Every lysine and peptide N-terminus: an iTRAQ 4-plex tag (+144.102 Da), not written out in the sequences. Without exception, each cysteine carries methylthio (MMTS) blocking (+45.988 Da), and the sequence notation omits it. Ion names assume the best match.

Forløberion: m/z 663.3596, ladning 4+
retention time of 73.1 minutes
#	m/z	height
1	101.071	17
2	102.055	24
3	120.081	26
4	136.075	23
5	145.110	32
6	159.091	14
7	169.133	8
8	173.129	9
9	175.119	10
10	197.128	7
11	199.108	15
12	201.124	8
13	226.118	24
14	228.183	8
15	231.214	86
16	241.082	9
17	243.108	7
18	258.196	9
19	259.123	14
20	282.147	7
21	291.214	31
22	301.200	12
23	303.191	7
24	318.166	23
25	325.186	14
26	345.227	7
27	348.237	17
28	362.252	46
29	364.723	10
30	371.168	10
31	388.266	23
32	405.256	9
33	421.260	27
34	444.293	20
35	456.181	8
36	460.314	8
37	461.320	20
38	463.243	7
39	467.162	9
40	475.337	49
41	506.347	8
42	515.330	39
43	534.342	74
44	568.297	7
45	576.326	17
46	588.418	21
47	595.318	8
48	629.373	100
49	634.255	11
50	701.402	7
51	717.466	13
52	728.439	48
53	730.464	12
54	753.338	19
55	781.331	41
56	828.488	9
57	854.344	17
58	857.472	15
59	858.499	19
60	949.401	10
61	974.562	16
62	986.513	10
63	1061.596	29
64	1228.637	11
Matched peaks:
m/z 101.071: imm Q
m/z 102.055: imm E
m/z 120.081: imm F
m/z 145.110: tag ion
m/z 243.108: int. GGQ
m/z 345.227: b2
m/z 362.252: y2
m/z 444.293: b3
m/z 475.337: y3
m/z 515.330: b4
m/z 588.418: y4
m/z 629.373: b5
m/z 717.466: y5
m/z 728.439: b6
m/z 828.488: y6-H2O
m/z 857.472: b7
m/z 974.562: y8
m/z 986.513: b8
m/z 1061.596: y9
m/z 1228.637: b11
Best hit: VTVANVEEGGQFTISGAEEILKA (confident, 99%)
Molecular formula: C111[13C]6H192N28[15N]2O39; Intensity explained: 42%; Backbone bonds with an ion: 14 of 22; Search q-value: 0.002; Specificity: one end was not made by the enzyme

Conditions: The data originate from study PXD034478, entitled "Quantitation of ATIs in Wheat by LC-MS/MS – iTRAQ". Species in the dataset: Triticum aestivum and Triticum turgidum subsp. durum. Experimental condition: material: wholemeal flour (grain); extract: total extractable protein (50% 1-propanol, Tris-HCl, DTT), tryptic peptides; itraq mix: control cultivar (114, 116) and ATI-silenced line (115, 117). Proteins were cut into peptides with trypsin. The experiment used Q Exactive HF as its mass spectrometer.